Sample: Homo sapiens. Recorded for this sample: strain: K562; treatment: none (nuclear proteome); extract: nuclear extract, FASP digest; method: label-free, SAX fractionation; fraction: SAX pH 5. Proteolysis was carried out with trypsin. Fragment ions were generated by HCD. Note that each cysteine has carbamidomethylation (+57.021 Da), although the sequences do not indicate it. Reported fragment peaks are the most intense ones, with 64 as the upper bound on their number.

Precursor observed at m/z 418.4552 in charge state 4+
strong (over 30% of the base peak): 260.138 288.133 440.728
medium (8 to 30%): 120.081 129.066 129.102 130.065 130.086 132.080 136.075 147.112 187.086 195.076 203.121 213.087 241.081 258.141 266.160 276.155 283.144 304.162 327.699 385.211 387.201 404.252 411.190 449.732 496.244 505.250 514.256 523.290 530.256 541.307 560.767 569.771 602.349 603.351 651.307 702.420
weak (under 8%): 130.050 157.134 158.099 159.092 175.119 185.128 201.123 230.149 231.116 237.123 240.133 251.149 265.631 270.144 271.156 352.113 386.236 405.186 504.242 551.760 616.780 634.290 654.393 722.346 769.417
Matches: {"TWVQEEEDIHKEK": 0.99}
Modified residues: none
Chemical formula: C73H111N19O26
Calculated monoisotopic mass: 1669.7948 Da
Bond coverage: 10 of 12
Protein match: Outer kinetochore KNL1 complex subunit KNL1 (KNL1, Q8NG31)
Taxon: Homo sapiens
Observed mass: 1669.792 Da
Stretches of unproven order: T1-W2, Q4-E5
Assigned peaks: 147.112 = y1, 276.155 = y2, 404.252 = y3, 541.307 = y4, 271.156 = y4 2+, 654.393 = y5, 327.699 = y5 2+, 769.417 = y6, 385.211 = y6 2+, 449.732 = y7 2+, 514.256 = y8 2+, 288.133 = b2, 387.201 = b3, 634.290 = b10 2+, 129.102 = y1-H2O, 130.086 = y1-NH3, 258.141 = y2-H2O, 386.236 = y3-H2O, 523.290 = y4-H2O, 440.728 = y7-H2O 2+, 505.250 = y8-H2O 2+, 569.771 = y9-H2O 2+, 260.138 = a2, 251.149 = int IH, 266.160 = int HK, 159.092 = Imm-W